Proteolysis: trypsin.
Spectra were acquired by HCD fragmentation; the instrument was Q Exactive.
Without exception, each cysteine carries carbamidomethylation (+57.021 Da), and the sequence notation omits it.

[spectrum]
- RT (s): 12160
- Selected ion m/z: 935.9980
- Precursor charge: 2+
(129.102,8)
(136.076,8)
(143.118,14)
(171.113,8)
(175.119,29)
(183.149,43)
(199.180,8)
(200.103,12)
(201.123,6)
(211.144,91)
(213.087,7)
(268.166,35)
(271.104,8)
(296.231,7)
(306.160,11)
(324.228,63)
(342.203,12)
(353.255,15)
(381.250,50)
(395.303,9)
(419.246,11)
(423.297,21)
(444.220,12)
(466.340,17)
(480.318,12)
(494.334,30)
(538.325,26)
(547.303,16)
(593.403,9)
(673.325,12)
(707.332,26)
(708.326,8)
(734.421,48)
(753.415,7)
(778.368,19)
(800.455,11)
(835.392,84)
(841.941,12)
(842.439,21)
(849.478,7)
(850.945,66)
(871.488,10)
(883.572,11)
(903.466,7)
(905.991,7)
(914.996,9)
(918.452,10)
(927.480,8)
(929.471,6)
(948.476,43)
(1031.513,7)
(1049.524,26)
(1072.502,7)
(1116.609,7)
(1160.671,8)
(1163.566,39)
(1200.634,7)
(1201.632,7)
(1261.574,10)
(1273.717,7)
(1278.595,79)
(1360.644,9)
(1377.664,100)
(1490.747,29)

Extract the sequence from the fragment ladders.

Charge 2+ and m/z 935.9980 put the neutral mass of the precursor at 1869.981 Da.

y series, C-terminal end first, starting from the mass of water plus a proton (19.018):
y1 175.119: +156.101 = R
y2 306.160: +131.041 = M
y3 419.246: +113.086 = L/I
y ion 547.303: +128.057 = possibly Q, or A + G (order not shown)
y ion 707.332: +160.029 = C(+57.02)
y ion 778.368: +71.036 = A
y ion 835.392: +57.024 = G
y ion 948.476: +113.084 = L/I
y ion 1049.524: +101.048 = T
y ion 1163.566: +114.042 = N
y ion 1278.595: +115.029 = D
y ion 1377.664: +99.069 = V
y ion 1490.747: +113.083 = L/I
Final y -> MH+: 380.24 = a gap of unknown composition

b-ion ladder, read starting at the N-terminus, from a single proton (1.007):
b2 171.113: +170.106 = possibly A + V, or G + L/I (order not shown)
b3 268.166: +97.053 = P
b4 381.250: +113.084 = L/I
b5 494.334: +113.084 = L/I
b6 593.403: +99.069 = V

What the steps support is (170.106 Da)PLLVDNTLGAC(128.057 Da)LMR; they leave the rest open. L stands for leucine or isoleucine, which have the same mass.

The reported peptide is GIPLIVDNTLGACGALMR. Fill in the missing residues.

Gap 170.106 -> GI (170.106)
Gap 128.057 -> GA (128.059)
Peptide mass: 1869.980 Da (calculated).

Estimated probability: 0.99
Ion assignments: 175.119 -> y1, 306.160 -> y2, 419.246 -> y3, 547.303 -> y5, 707.332 -> y6, 778.368 -> y7, 835.392 -> y8, 948.476 -> y9, 1049.524 -> y10, 1163.566 -> y11, 1278.595 -> y12, 1377.664 -> y13, 1490.747 -> y14, 850.945 -> y16 2+, 171.113 -> b2, 268.166 -> b3, 381.250 -> b4, 494.334 -> b5, 593.403 -> b6, 1031.513 -> y10-H2O, 1261.574 -> y12-NH3, 1360.644 -> y13-NH3, 841.941 -> y16-H2O 2+, 842.439 -> y16-NH3 2+, 143.118 -> a2, 353.255 -> a4, 466.340 -> a5, 927.480 -> precursor-NH3 2+, 183.149 -> int IP-CO, 211.144 -> int IP, 324.228 -> int IPL, 423.297 -> int PLIV, 538.325 -> int PLIVD